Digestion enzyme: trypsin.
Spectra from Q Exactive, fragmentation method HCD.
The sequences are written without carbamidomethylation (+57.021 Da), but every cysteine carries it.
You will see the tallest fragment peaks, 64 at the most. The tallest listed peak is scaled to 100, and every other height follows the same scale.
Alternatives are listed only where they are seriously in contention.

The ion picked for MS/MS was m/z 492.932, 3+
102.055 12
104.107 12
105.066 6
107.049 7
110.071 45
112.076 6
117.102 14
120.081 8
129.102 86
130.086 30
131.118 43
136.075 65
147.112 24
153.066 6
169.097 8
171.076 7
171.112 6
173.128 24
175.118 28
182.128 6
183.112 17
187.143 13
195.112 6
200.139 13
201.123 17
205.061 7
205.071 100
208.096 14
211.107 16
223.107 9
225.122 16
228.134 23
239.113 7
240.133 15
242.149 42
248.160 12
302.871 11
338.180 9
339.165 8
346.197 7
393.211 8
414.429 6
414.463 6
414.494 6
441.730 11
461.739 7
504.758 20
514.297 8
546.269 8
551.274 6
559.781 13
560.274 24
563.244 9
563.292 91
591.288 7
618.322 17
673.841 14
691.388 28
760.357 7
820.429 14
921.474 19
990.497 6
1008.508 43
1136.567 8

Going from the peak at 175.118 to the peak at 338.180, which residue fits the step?
The two peaks differ by 163.062; this matches tyrosine (Y), residue mass 163.063.

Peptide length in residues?
Its length is 12 residues.

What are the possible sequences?
LQVQSTEKPQYR
Confidence: firm

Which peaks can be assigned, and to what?
102.055 imm. E
136.075 imm. Y
175.118 y1
225.122 b2-NH3
242.149 b2
338.180 y2
346.197 y5^2+
504.758 y8^2+
546.269 y4-NH3
559.781 y9-H2O^2+
560.274 y9-NH3^2+
563.292 y4
618.322 y10^2+
673.841 y11-NH3^2+
691.388 y5
820.429 y6
921.474 y7
990.497 y8-H2O
1008.508 y8
1136.567 y9

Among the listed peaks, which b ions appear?
b2.